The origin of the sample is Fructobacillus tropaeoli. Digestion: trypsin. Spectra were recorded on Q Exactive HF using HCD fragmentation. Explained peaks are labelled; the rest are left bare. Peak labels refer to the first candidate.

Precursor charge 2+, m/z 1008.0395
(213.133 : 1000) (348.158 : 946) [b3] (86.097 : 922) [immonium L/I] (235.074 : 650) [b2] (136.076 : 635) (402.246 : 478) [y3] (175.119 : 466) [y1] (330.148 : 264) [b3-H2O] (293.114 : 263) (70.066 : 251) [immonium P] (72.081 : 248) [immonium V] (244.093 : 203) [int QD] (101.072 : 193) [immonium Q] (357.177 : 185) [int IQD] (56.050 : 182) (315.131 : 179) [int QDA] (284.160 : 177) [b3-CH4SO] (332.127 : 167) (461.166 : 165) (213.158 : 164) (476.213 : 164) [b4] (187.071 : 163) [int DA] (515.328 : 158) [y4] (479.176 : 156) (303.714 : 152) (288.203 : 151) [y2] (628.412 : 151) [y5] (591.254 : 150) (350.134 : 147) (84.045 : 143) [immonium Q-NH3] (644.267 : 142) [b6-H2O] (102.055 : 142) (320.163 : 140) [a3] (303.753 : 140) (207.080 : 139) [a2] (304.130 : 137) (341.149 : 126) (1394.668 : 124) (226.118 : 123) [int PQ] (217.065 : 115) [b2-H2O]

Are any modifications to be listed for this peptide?
Yes. To report: oxidation on M1.

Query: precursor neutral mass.
2014.064 Da, where the mass equals 2 times (m/z − 1.00728).

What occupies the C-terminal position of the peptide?
Arginine (R).

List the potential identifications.
M(+15.99)SIQDAATVTPQQLINIR (90%)

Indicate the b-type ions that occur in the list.
b2, b3 and b4.

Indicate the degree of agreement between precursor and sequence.
The expected m/z is 1008.0331, making the error +6.3 ppm.

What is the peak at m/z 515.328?
The signal at m/z 515.328 corresponds to y4, namely the last 4 residues (INIR), charge 1+.